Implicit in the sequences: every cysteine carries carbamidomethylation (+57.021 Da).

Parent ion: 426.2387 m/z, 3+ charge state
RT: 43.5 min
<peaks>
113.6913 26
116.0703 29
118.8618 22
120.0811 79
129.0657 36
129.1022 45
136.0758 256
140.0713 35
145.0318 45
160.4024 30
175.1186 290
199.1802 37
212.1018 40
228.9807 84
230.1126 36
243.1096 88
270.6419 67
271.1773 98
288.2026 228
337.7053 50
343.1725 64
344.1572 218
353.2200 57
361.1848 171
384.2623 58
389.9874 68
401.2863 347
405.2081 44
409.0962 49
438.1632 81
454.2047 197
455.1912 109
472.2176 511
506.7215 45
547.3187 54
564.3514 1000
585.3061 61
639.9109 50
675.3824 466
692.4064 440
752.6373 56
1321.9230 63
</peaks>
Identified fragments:
136.0758,imm(Y)
175.1186,y1
212.1018,b2-H2O
230.1126,b2
243.1096,NQ internal
271.1773,y2-NH3
288.2026,y2
344.1572,b3
384.2623,y3-NH3
401.2863,y3
454.2047,b4-H2O
455.1912,b4-NH3
472.2176,b4
547.3187,y4-NH3
564.3514,y4
585.3061,b5
675.3824,y5-NH3
692.4064,y5
Best candidate: QTNQLQYLLR [0.99]
Modified residues: none
Error: +0.6 ppm
Bond coverage: 8 of 9
Protein match: Bromodomain-containing protein 4 (BRD4, O60885)
Protein's organism: Homo sapiens
Precursor neutral mass: 1275.694 Da
Order taken from the database: Q1-T2

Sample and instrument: Organism(s): Homo sapiens. The digest was prepared with trypsin. The technique used to fragment the peptides was HCD.